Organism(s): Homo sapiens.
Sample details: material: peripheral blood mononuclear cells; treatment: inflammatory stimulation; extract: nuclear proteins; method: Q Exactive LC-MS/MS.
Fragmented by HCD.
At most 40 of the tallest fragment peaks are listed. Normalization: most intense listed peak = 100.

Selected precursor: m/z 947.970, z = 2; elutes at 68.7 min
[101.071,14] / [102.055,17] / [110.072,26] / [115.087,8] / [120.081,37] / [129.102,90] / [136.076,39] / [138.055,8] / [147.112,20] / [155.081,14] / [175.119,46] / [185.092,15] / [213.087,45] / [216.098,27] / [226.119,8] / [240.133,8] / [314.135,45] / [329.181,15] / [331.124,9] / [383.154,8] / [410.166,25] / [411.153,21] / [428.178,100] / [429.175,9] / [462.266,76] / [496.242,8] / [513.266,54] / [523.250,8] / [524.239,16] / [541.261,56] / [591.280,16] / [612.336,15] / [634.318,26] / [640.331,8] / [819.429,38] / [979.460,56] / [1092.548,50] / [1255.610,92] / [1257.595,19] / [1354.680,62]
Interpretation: PDTNIVYLC[Carbamidomethyl]GKGDSSIR
Est. probability: 0.99
Mods: carbamidomethylation on C9
Formula: C80H131N23O28S
Explained intensity: 75%
Bond coverage: 11 of 16
Protein: Coronin-1A (CORO1A, P31146)
Position in protein: 277-293
Taxon: Homo sapiens
Assigned peaks: 136.076 = Imm-Y, 175.119 = y1+, 185.092 = a2+, 213.087 = b2+, 216.098 = internal-TN, 314.135 = b3+, 329.181 = internal-TNI, 331.124 = internal-DTN, 410.166 = b4-H2O+, 411.153 = b4-NH3+, 428.178 = b4+, 462.266 = y4+, 513.266 = a5+, 523.250 = b5-H2O+, 524.239 = b5-NH3+, 541.261 = b5+, 612.336 = a6+, 634.318 = y6+, 640.331 = b6+, 819.429 = y8+, 979.460 = y9+, 1092.548 = y10+, 1255.610 = y11+, 1354.680 = y12+